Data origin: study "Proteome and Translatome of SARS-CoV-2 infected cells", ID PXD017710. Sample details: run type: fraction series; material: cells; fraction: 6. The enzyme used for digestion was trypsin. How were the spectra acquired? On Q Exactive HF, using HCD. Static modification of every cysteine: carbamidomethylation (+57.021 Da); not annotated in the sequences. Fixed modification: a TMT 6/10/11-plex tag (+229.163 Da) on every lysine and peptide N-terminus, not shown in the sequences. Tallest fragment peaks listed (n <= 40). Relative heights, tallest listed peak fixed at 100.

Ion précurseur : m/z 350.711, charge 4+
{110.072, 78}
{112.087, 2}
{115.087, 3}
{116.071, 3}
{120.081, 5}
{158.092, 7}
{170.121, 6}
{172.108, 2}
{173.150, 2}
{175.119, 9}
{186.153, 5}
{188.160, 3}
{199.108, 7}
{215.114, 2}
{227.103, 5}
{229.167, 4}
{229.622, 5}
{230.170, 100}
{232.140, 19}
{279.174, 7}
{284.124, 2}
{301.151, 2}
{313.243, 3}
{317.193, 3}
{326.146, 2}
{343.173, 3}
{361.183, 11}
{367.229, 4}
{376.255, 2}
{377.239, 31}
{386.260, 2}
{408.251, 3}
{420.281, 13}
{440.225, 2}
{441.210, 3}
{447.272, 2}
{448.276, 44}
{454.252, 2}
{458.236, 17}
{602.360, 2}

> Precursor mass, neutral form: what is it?
Taking the proton mass 1.00728 off the m/z and then multiplying by 4 gives 1398.815 Da.

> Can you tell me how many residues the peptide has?
8 amino acid residues.

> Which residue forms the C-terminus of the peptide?
Arginine (R)

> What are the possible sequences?
FAHKPEGR 0.99

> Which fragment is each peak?
- y1+, 175.119
- y2+, 232.140
- y3+, 361.183
- y4+, 458.236
- y4++, 229.622
- y5++, 408.251
- b1+, 377.239
- b2+, 448.276
- y1-NH3+, 158.092
- y2-NH3+, 215.114
- y3-H2O+, 343.173
- y4-H2O+, 440.225
- y4-NH3+, 441.210
- a2+, 420.281
- internal PE-CO, 199.108
- internal PE, 227.103
- internal PEG, 284.124
- immonium H, 110.072
- immonium R-NH3, 112.087
- immonium F, 120.081
- cleaved tag, 230.170

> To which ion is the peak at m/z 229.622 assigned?
The ion y4++ accounts for m/z 229.622: the last 4 residues (PEGR), charge 2+.